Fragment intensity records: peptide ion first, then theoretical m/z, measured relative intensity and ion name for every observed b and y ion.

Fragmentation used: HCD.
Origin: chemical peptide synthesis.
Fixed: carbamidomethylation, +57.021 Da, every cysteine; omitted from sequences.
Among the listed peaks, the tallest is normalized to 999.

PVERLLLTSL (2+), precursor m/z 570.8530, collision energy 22
132.102	187	y1
197.128	125	b2
219.134	999	y2
320.182	687	y3
411.266	250	b7 2+
433.266	375	y4
461.790	874	b8 2+
505.306	812	b9 2+
595.356	125	b5
708.440	500	b6
821.524	812	b7
922.572	624	b8
944.578	187	y8
1009.604	125	b9

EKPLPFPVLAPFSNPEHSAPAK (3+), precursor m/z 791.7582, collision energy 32
147.113	150	y1
218.150	30	y2
258.145	170	b2
305.669	50	y6 2+
315.203	470	y3
355.198	90	b3
386.240	110	y4
405.231	130	b7 2+
418.717	190	y8 2+
454.766	70	b8 2+
468.282	230	b4
473.272	180	y5
475.738	50	y9 2+
511.308	30	b9 2+
519.254	60	y10 2+
546.826	20	b10 2+
565.334	20	b5
592.788	50	y11 2+
610.331	240	y6
641.315	549	y12 2+
676.833	190	y13 2+
712.403	170	b6
733.375	110	y14 2+
739.373	60	y7
782.910	30	y15 2+
831.436	440	y16 2+
836.426	579	y8
904.970	60	y17 2+
908.524	160	b8
950.469	170	y9
953.497	270	y18 2+
994.517	20	b18 2+
1010.039	50	y19 2+
1021.608	80	b9
1030.036	10	b19 2+
1037.501	260	y10
1058.565	110	y20 2+
1092.645	220	b10
1114.081	10	b21 2+
1184.569	130	y11
1281.622	999	y12
1352.659	280	y13
1465.743	120	y14
1537.841	30	b14
1564.812	30	y15
1661.865	110	y16

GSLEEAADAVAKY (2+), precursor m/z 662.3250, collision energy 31
145.061	79	b2
182.081	157	y1
258.145	236	b3
310.176	685	y2
381.213	685	y3
387.187	270	b4
480.282	225	y4
516.230	67	b5
551.319	247	y5
658.304	90	b7
666.346	337	y6
737.383	595	y7
808.420	786	y8
844.368	90	b9
937.463	999	y9
943.437	67	b10
1014.474	56	b11
1066.505	730	y10
1179.589	67	y11

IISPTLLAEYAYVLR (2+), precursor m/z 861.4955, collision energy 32
175.119	110	y1
227.175	340	b2
288.203	70	y2
314.207	110	b3
387.271	70	y3
512.308	170	b5
550.335	100	y4
621.372	150	y5
625.392	90	b6
704.895	110	y12 2+
738.476	10	b7
748.411	40	y13 2+
784.435	320	y6
913.478	460	y7
984.515	999	y8
1097.599	719	y9
1210.683	220	y10
1311.731	140	y11
1408.783	280	y12
1495.816	270	y13

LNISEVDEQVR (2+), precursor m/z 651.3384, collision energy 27
175.119	110	y1
228.134	789	b2
274.187	20	y2
341.218	110	b3
428.250	20	b4
531.289	90	y4
537.775	40	y9 2+
557.293	40	b5
594.796	100	y10 2+
646.315	240	y5
745.384	370	y6
874.427	300	y7
961.458	999	y8
1074.543	410	y9
1188.585	60	y10